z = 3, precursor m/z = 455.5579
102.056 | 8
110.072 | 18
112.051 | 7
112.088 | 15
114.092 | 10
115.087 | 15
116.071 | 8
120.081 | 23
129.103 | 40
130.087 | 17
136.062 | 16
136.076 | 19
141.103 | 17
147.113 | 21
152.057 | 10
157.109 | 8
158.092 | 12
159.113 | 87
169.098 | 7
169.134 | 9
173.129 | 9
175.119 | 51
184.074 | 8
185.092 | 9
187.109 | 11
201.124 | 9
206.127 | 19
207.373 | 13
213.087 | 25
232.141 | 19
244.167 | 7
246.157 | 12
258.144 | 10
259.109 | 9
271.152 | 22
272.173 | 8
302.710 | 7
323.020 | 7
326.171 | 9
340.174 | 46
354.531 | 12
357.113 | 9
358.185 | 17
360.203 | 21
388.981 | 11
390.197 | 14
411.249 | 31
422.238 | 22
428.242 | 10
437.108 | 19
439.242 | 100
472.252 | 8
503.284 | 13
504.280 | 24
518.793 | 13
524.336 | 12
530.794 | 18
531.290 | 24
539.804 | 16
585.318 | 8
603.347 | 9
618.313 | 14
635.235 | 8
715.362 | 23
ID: RNS(ph)VIPDLNEK
Conf.: 0.99
PTMs: phosphorylation on S3 | Formula: C54H94N17O22P | Share of listed intensity explained: 33% | Bond coverage: 6 of 10 | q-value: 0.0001 | Measured neutral mass: 1363.652 Da | Stretches of unproven order: R1-N2, S3-I5, N9-E10
Fragment annotation: 102.056 (Imm-E), 112.088 (Imm-R-NH3), 129.103 (y1-H2O), 130.087 (y1-NH3), 147.113 (y1), 258.144 (y2-H2O), 271.152 (b2), 326.171 (internal IPD), 340.174 (b3-H3PO4), 358.185 (y6^2+), 390.197 (y3), 439.242 (b4-H3PO4), 503.284 (y4), 618.313 (y5), 715.362 (y6)

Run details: The material is from Neurospora crassa. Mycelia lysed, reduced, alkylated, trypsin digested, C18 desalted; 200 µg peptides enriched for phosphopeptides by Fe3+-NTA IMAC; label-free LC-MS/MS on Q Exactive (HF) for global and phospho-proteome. Experimental condition: strain: FGSC 2489; genotype: wild type; medium: Vogel's salts, pre-grown on 2% sucrose; treatment: D-galacturonic acid + L-rhamnose; dose: 1 mM each; time: 2 minute; extract: IMAC phosphopeptide enrichment. The digestion used trypsin.